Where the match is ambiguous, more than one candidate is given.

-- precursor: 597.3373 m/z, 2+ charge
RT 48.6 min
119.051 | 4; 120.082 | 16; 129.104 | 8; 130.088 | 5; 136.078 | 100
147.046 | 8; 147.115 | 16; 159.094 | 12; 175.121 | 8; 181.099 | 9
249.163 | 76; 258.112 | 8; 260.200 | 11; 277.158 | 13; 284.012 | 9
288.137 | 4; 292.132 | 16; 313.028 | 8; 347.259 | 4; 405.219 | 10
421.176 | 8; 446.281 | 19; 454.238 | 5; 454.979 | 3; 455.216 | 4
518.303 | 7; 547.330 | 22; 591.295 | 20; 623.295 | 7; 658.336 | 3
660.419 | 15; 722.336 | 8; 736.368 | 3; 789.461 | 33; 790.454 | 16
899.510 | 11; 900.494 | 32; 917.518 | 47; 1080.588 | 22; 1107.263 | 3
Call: IYQELTWLK 99%
PTMs: none; Molecular formula: C58H88N12O15; Calculated monoisotopic mass: 1192.6492 Da; Precursor mass error: +9.1 ppm; Explained intensity: 77%; Cleavages seen: 8 of 8; Precursor neutral mass: 1192.660 Da
Annotated peaks: {"imm Y": 136.08, "a2": 249.16, "y7": 917.52, "y6": 789.46, "y7-NH3": 900.49, "y8": 1080.59, "y4": 547.33, "y3": 446.28, "y1": 147.12, "YQ internal": 292.13, "y5": 660.42, "b2": 277.16, "imm W": 159.09, "y2": 260.20, "y7-H2O": 899.51, "b3": 405.22, "QE internal": 258.11, "YQE internal": 421.18, "y1-H2O": 129.10, "y1-NH3": 130.09, "TW internal": 288.14}

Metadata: Derived from Homo sapiens. Fragmentation by HCD.